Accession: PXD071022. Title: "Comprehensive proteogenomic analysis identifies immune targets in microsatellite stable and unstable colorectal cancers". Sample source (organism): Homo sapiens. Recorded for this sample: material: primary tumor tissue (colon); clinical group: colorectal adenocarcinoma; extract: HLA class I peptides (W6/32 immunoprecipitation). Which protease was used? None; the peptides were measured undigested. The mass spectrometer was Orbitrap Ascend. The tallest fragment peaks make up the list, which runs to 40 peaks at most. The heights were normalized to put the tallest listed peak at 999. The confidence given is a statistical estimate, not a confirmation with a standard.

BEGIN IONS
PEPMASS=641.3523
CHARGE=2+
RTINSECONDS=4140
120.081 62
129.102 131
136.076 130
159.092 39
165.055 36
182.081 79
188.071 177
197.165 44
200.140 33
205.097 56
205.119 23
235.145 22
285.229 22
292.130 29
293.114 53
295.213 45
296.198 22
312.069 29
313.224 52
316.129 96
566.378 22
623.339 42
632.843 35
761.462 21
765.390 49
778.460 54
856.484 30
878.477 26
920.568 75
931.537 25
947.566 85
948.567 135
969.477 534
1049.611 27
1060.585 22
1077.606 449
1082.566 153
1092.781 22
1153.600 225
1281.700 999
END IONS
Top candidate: KAIPRPDGIEW
P(correct): 99%
Modified residues: none
Monoisotopic mass: 1280.6877 Da
Mass error: +1.8 ppm
Explained intensity: 74%
Cleavages seen: 7 of 10
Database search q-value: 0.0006
From protein: Poly(A) RNA polymerase GLD2 (TENT2, Q6PIY7)
Measured neutral mass: 1280.690 Da
Matched peaks:
205.097 y1 +W
969.477 y8
1082.566 y9 +I
1153.600 y10 +A
200.140 b2 +KA
313.224 b3 +I
566.378 b5 +PR
778.460 b7 +PD
948.567 b9 +GI
1077.606 b10 +E
316.129 y2-H2O
295.213 b3-H2O
296.198 b3-NH3
931.537 b9-NH3
1060.585 b10-NH3
285.229 a3
920.568 a9
1049.611 a10
632.843 precursor-NH3++
1281.700 precursor
159.092 W immonium